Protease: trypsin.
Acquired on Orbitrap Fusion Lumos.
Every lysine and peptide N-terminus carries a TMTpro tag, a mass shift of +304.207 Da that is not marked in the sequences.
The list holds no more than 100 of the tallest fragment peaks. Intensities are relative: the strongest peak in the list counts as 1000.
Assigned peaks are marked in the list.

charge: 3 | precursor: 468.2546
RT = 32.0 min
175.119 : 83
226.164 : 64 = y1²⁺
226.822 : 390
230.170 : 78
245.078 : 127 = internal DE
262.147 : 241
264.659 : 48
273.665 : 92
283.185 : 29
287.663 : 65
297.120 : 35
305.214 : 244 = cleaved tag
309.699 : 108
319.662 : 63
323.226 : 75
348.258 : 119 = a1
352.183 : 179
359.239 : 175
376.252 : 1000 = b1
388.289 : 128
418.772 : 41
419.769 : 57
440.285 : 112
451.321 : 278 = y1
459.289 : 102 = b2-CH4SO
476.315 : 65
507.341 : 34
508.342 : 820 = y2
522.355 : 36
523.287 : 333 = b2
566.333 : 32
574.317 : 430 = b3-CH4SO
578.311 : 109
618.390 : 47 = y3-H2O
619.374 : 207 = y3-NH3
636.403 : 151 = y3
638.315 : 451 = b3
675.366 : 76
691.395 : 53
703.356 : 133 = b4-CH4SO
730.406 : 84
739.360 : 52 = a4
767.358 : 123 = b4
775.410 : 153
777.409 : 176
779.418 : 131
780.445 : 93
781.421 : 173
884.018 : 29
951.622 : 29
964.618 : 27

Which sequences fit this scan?
#1 AM(+15.99)DEQGK: confident, 99%

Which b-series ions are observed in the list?
b1, b2, b3 and b4.